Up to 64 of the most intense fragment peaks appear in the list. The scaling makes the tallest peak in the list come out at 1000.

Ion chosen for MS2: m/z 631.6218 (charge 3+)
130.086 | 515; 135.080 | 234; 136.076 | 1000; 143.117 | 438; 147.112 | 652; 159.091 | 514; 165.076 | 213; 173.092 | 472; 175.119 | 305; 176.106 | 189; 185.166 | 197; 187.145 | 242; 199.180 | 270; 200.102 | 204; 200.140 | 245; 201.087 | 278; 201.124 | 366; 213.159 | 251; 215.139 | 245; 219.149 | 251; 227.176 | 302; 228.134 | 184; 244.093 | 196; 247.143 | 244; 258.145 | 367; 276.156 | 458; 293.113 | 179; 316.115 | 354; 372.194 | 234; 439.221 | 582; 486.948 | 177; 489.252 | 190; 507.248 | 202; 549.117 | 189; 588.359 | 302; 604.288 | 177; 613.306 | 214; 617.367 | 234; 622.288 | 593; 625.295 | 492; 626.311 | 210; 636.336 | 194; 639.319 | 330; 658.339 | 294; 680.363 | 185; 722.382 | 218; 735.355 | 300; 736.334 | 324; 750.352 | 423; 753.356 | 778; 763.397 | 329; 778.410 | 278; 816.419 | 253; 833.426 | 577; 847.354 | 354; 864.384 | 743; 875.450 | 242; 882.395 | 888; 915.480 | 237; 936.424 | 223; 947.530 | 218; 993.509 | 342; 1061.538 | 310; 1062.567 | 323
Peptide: KYNTDQNFEQWYEK [99%]
Molecular formula: C86H117N21O28
Theoretical neutral mass: 1891.8377 Da
Mass error: +3.1 ppm
Backbone bonds with an ion: 10 of 13
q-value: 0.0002
Species: Anaerostipes caccae
Neutral mass: 1891.844 Da
Fragment assignments:
130.086 | 515 = y1-NH3; 135.080 | 234 = ?; 136.076 | 1000 = immonium Y; 143.117 | 438 = ?; 147.112 | 652 = y1; 159.091 | 514 = immonium W; 165.076 | 213 = ?; 173.092 | 472 = ?; 175.119 | 305 = ?; 176.106 | 189 = ?; 185.166 | 197 = ?; 187.145 | 242 = ?; 199.180 | 270 = ?; 200.102 | 204 = ?; 200.140 | 245 = ?; 201.087 | 278 = ?; 201.124 | 366 = ?; 213.159 | 251 = ?; 215.139 | 245 = ?; 219.149 | 251 = ?; 227.176 | 302 = ?; 228.134 | 184 = ?; 244.093 | 196 = DQ internal; 247.143 | 244 = ?; 258.145 | 367 = y2-H2O; 276.156 | 458 = y2; 293.113 | 179 = YE internal; 316.115 | 354 = ?; 372.194 | 234 = ?; 439.221 | 582 = y3; 486.948 | 177 = ?; 489.252 | 190 = b4-H2O; 507.248 | 202 = b4; 549.117 | 189 = ?; 588.359 | 302 = ?; 604.288 | 177 = ?; 613.306 | 214 = ?; 617.367 | 234 = ?; 622.288 | 593 = b5; 625.295 | 492 = y4; 626.311 | 210 = ?; 636.336 | 194 = ?; 639.319 | 330 = ?; 658.339 | 294 = ?; 680.363 | 185 = ?; 722.382 | 218 = ?; 735.355 | 300 = y5-H2O; 736.334 | 324 = y5-NH3; 750.352 | 423 = b6; 753.356 | 778 = y5; 763.397 | 329 = ?; 778.410 | 278 = ?; 816.419 | 253 = ?; 833.426 | 577 = ?; 847.354 | 354 = b7-NH3; 864.384 | 743 = b7; 875.450 | 242 = ?; 882.395 | 888 = y6; 915.480 | 237 = ?; 936.424 | 223 = ?; 947.530 | 218 = ?; 993.509 | 342 = ?; 1061.538 | 310 = ?; 1062.567 | 323 = ?

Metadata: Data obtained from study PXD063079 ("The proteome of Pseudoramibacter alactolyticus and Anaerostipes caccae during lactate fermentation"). Species listed for the study: Anaerostipes caccae and Pseudoramibacter alactolyticus. Sample conditions: material: cells; time: mid-exponential phase. Digestion protease: trypsin. Instrument: Q Exactive; fragmentation: HCD.